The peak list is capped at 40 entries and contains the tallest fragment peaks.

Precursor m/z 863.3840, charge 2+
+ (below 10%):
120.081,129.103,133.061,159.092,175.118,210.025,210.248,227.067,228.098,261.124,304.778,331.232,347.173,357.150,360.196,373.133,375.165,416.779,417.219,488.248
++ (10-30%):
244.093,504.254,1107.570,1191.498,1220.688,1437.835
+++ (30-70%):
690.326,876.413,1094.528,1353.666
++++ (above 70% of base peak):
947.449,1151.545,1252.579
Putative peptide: DQETTGFAWWSGNAR
Reliability: very strong, 99%
Mods: none
Elemental formula: C76H104N22O25
Calculated monoisotopic mass: 1724.7543 Da
Mass error: -0.5 ppm
Share of listed intensity explained: 78%
Cleavages seen: 12 of 14
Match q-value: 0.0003
Protein match: Photosystem II CP43 reaction center protein (psbC, P10898)
Order not shown by the fragments: D1-Q2, N13-A14
Peaks accounted for: y10 at 1151.545 | y11 at 1252.579 | y8 at 947.449 | y7 at 876.413 | y6 at 690.326 | y9 at 1094.528 | y5 at 504.254 | b2 at 244.093 | b3 at 373.133 | y3 at 360.196 | y1 at 175.118 | y4 at 417.219 | b2-NH3 at 227.067 | immonium F at 120.081 | immonium W at 159.092

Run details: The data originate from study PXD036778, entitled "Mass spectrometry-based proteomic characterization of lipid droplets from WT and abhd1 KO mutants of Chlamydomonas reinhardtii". Sampled organism(s): Chlamydomonas reinhardtii. Sample details: material: isolated lipid droplets; treatment: nitrogen starvation; genotype: abhd1-2 knockout. The peptides come from proteins digested with trypsin. These spectra were measured on Q Exactive HF.